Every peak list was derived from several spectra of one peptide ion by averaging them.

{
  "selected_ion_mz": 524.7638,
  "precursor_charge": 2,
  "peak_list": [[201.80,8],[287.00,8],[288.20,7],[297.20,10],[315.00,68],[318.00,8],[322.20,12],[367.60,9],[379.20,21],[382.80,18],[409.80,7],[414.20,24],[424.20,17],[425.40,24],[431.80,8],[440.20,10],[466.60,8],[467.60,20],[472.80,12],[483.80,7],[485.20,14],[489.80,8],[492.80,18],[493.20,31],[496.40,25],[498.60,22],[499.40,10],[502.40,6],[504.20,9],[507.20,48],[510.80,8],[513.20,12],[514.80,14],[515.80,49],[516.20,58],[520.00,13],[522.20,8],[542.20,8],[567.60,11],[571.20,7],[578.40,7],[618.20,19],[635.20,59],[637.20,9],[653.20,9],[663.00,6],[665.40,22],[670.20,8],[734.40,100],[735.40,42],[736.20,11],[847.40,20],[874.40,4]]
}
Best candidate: NSIVQQGM(+15.99)R - 99%
PTMs: oxidation on M8
Formula: C41H73N15O15S
Explained intensity: 53%
Residues the ladder does not order: N1-S2
Ions assigned: a3 (287.00), b3-H2O (297.20), b3 (315.00), y2 (322.20), y3 (379.20), b4 (414.20), y7(2+) (424.20), y4 (507.20), precursor-H2O(2+) (516.20), b5 (542.20), y5-NH3 (618.20), y5 (635.20), b6-NH3 (653.20), b6 (670.20), y6 (734.40), y6 13C (735.40), y7 (847.40), b8 (874.40)

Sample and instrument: Sampled organism(s): Danio rerio. Fragmented using CID. MS2 resolution: low (0.5 m/z tolerance).